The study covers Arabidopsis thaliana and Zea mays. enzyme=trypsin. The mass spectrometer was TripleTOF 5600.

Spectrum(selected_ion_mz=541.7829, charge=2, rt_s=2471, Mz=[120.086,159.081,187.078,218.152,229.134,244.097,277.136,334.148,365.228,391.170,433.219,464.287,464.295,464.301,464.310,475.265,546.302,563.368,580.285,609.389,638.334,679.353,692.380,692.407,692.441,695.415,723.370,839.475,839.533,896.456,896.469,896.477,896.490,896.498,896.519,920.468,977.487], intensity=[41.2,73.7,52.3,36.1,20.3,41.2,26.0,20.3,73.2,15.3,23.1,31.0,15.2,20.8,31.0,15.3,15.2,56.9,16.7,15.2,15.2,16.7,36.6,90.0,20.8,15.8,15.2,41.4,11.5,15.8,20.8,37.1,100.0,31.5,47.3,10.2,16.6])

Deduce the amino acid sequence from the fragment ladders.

Precursor neutral mass is 1081.551 Da (m/z 541.7829, charge state 2+).

y series from the C-terminal end, starting value H2O + H+ (19.018):
y2 218.152: +199.134 = a gap (could be A + K, in either order)
y3 365.228: +147.076 = F
y4 464.287: +99.059 = V
y5 563.368: +99.081 = V
y6 692.407: +129.039 = E
y7 839.475: +147.068 = F
y8 896.490: +57.015 = G
Last y ion to MH+: 186.07 = a gap (could be W, or A + D, or E + G, in either order)

b series, reading in from the N-terminus, initial value a proton (1.007):
b ion 187.078: +186.071 = a gap (could be W, or A + D, or E + G, in either order)
b ion 244.097: +57.019 = G
b ion 391.170: +147.073 = F

The steps fix (186.071 Da)GFEVVF(199.134 Da), where a mass stands for residues that they leave open.

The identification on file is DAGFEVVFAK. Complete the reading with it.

Gap 186.071 -> DA (186.064)
Gap 199.134 -> AK (199.132)
The peptide's calculated mass is 1081.544 Da.

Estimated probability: 99%
Identified fragments: a2 at 159.081; b2 at 187.078; y2 at 218.152; b3 at 244.097; internal GFE at 334.148; y3 at 365.228; b4 at 391.170; internal GFEV at 433.219; y4 at 464.287; y9-H2O^2 at 475.265; y5 at 563.368; y6 at 692.407; y7 at 839.475; y8 at 896.490